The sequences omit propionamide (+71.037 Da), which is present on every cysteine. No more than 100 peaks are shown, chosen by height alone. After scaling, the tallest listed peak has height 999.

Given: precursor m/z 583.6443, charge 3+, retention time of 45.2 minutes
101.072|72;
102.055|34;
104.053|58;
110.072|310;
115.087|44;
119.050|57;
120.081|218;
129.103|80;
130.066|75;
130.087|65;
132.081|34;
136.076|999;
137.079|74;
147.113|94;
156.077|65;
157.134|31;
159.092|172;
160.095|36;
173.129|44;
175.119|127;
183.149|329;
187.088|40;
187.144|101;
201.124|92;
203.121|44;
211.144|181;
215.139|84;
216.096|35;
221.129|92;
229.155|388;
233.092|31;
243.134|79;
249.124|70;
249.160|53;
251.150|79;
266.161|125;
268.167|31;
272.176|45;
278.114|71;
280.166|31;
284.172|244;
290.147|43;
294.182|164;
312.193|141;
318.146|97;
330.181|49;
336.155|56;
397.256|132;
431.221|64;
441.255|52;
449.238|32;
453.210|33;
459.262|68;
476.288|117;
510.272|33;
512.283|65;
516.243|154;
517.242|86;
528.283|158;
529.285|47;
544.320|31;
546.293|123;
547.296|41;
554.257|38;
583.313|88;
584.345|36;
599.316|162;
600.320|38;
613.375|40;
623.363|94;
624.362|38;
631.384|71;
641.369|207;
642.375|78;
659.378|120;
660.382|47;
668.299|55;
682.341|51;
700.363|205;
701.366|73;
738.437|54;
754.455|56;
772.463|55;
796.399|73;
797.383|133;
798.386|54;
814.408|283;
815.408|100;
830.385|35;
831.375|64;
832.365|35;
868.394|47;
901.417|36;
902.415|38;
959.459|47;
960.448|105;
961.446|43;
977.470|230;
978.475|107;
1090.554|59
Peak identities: 147.113 [y1 +K] | 284.172 [y2 +H] | 397.256 [y3 +L] | 512.283 [y4 +D] | 599.316 [y5 +S] | 700.363 [y6 +T] | 814.408 [y7 +N] | 977.470 [y8 +Y] | 1090.554 [y9 +L] | 211.144 [b2 +PL] | 312.193 [b3 +T] | 459.262 [b4 +F] | 546.293 [b5 +S] | 659.378 [b6 +L] | 772.463 [b7 +L] | 129.103 [y1-H2O] | 130.087 [y1-NH3] | 266.161 [y2-H2O] | 796.399 [y7-H2O] | 797.383 [y7-NH3] | 959.459 [y8-H2O] | 960.448 [y8-NH3] | 294.182 [b3-H2O] | 441.255 [b4-H2O] | 528.283 [b5-H2O] | 641.369 [b6-H2O] | 754.455 [b7-H2O] | 183.149 [a2] | 631.384 [a6] | 173.129 [internal SL-CO] | 187.144 [internal LT-CO] | 201.124 [internal SL] | 215.139 [internal LT] | 216.096 [internal NT] | 221.129 [internal TF-CO] | 249.124 [internal TF] | 251.150 [internal LH] | 278.114 [internal YN] | 318.146 [internal TFS-H2O] | 336.155 [internal TFS] | 449.238 [internal LTFS] | 453.210 [internal SDLH] | 110.072 [H immonium] | 120.081 [F immonium] | 136.076 [Y immonium] | 137.079 [Y immonium 13C] | 529.285 [b5-H2O 13C] | 547.296 [b5 13C] | 600.320 [y5 13C] | 642.375 [b6-H2O 13C] | 660.382 [b6 13C] | 701.366 [y6 13C] | 798.386 [y7-NH3 13C] | 815.408 [y7 13C] | 961.446 [y8-NH3 13C] | 978.475 [y8 13C]
Potential peptides:
* PLTFSLLYNTSDLHK, confident, 99%
Formula: C81H125N19O24
Precursor error: -2.0 ppm
Intensity explained: 71%
Bonds covered: 13 of 14
Measured neutral mass: 1747.911 Da

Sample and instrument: The enzyme used for digestion was trypsin. Source instrument: Q Exactive.